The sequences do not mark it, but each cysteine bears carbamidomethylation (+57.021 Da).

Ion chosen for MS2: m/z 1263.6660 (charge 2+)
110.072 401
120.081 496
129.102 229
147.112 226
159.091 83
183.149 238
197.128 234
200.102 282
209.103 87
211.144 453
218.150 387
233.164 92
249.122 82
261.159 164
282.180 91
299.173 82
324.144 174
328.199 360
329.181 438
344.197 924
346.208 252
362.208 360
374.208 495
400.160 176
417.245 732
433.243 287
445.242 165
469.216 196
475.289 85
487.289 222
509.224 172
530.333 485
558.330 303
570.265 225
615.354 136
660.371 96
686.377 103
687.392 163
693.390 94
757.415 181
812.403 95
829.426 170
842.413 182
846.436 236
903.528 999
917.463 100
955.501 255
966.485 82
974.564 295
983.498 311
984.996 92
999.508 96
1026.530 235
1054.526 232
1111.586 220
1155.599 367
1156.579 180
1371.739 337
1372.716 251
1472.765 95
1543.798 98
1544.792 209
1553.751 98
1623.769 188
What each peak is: y8 903.528, b3-18 344.197, y4 417.245, immonium F 120.081, int. PLY 374.208, y5 530.333, int. PL 211.144, y3-17 329.181, immonium H 110.072, y2 218.150, b10 1155.599, y3-18 328.199, b3 362.208, y12 1371.739, b8 983.498, int. PLYLA 558.330, y9 974.564, int. TFLA 433.243, int. AQ 200.102, y3 346.208, int. PL-28 183.149, b7 846.436, y18^2+ 1026.530, b2-18 197.128, b9 1054.526, y1-18 129.102, y1 147.112, int. PLYL 487.289, int. PYHA 469.216, int. WH 324.144, int. ANWH 509.224, b7-17 829.426, int. APLY 445.242, int. FL 261.159, y12^2+ 686.377, b16^2+ 917.463, y14 1543.798, b6 660.371, b14^2+ 812.403, y13 1472.765, y6 693.390, int. FL-28 233.164, int. APL 282.180, int. HA 209.103, b4 475.289, immonium W 159.091, int. TF 249.122, b8-17 966.485, int. LAN 299.173
Rank 1: ITFLANWHATPYHAPLYLAQAK
Reliability: 99%
PTMs: none; Explained intensity: 83%; Bonds covered: 15 of 21; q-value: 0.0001; From protein: 4-amino-5-hydroxymethyl-2-methylpyrimidine phosphate synthase (nmt-1, A7UXC1); Precursor neutral mass: 2525.317 Da

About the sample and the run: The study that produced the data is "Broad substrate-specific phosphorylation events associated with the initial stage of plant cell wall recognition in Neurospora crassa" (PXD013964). Sample from Neurospora crassa. Recorded for this sample: strain: FGSC 2489; genotype: wild type; medium: Vogel's salts, pre-grown on 2% sucrose; treatment: glucomannodextrins; dose: 2 mM; time: 2 minute. Proteins were subjected to digestion with trypsin. Which instrument? Q Exactive.